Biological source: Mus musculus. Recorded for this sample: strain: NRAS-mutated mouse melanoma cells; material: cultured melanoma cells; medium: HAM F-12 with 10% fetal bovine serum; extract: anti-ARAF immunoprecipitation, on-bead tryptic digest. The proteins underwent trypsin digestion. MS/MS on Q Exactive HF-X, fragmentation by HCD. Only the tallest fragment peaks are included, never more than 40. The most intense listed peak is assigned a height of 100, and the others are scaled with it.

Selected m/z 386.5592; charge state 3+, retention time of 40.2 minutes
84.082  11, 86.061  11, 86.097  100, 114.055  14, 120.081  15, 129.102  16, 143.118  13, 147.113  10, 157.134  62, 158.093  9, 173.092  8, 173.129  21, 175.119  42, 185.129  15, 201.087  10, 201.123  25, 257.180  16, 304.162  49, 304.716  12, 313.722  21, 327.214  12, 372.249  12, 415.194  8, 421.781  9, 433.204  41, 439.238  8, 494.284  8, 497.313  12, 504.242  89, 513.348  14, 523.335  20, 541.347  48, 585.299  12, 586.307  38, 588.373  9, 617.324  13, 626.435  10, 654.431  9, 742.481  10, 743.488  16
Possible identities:
* GIRLTIAEER (confidence 99%)
Modifications: none; Elemental formula: C49H88N16O16; Calculated monoisotopic mass: 1156.6564 Da; Precursor mass error: -0.6 ppm; Intensity explained: 66%; Backbone bonds with an ion: 7 of 9; Neutral mass: 1156.656 Da
Fragment assignments: imm L/I (86.097); a2 (143.118); internal IA-28 (157.134); y1-17 (158.093); internal AE-28 (173.092); y1 (175.119); internal IA (185.129); internal AE (201.087); y2 (304.162); b3 (327.214); y3-18 (415.194); y3 (433.204); y8^2+ (494.284); y4 (504.242); a5 (513.348); b5-18 (523.335); b5 (541.347); y5 (617.324); a6 (626.435); b6 (654.431)